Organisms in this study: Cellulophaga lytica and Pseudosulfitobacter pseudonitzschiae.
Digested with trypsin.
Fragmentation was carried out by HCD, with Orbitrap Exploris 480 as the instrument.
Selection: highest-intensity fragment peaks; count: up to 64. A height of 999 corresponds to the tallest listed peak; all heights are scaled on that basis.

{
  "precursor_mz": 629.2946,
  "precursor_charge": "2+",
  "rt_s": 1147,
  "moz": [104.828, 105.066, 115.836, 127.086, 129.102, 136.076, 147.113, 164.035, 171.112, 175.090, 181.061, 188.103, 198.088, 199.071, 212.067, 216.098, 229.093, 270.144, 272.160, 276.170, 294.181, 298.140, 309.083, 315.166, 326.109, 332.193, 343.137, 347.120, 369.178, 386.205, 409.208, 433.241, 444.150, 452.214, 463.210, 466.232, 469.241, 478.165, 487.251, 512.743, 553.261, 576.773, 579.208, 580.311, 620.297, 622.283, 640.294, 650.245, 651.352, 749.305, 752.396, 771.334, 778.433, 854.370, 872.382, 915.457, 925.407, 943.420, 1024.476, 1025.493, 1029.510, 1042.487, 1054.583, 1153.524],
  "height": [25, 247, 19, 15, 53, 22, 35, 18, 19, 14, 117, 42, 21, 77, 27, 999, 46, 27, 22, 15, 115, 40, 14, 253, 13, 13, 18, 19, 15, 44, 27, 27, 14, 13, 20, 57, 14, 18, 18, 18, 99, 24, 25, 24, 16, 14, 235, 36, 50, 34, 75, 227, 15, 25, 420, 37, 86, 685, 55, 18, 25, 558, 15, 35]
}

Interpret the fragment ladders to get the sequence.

Neutral mass 1256.575 Da (precursor m/z 629.2946, 2+).

With water plus a proton (19.018) as the starting point, the y ladder from the C-terminus reads:
y1 147.113: +128.095 = K
y2 294.181: +147.068 = F
y3 409.208: +115.027 = D
y4 466.232: +57.024 = G
y5 553.261: +87.029 = S
y6 640.294: +87.033 = S
y7 771.334: +131.040 = M
y8 872.382: +101.048 = T
y9 943.420: +71.038 = A
y10 1042.487: +99.067 = V
Last y ion to whole peptide (MH+): 215.09 = maybe N + T, or Q + S; order not shown

b ladder from the N-terminus, baseline proton = 1.007:
b2 216.098: +215.091 = maybe N + T, or Q + S; order not shown
b3 315.166: +99.068 = V
b4 386.205: +71.039 = A
b5 487.251: +101.046 = T

Reading, N- to C-terminus: <gap 215.091>VATMSSGDFK (unresolved stretches are given as masses).

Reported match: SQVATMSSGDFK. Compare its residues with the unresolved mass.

The gap of 215.091 is SQ, calculated 215.091.
The whole peptide comes to 1256.571 Da, against 1256.575 measured.

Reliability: confident, 99%
Identified fragments: {"y1-H2O": 129.102, "y1": 147.113, "internal-VA": 171.112, "a2": 188.103, "b2-H2O": 198.088, "b2-NH3": 199.071, "b2": 216.098, "internal-VAT": 272.160, "y2-H2O": 276.170, "y2": 294.181, "b3-NH3": 298.140, "b3": 315.166, "internal-SSGD": 347.120, "b4-NH3": 369.178, "b4": 386.205, "y3": 409.208, "y9-H2O 2+": 463.210, "y4": 466.232, "b5-H2O": 469.241, "b5": 487.251, "y10-H2O 2+": 512.743, "y5": 553.261, "y11-H2O 2+": 576.773, "y6-H2O": 622.283, "y6": 640.294, "y7": 771.334, "y8-H2O": 854.370, "y8": 872.382, "y9-H2O": 925.407, "y9": 943.420, "y10-H2O": 1024.476, "y10": 1042.487, "y11-NH3": 1153.524}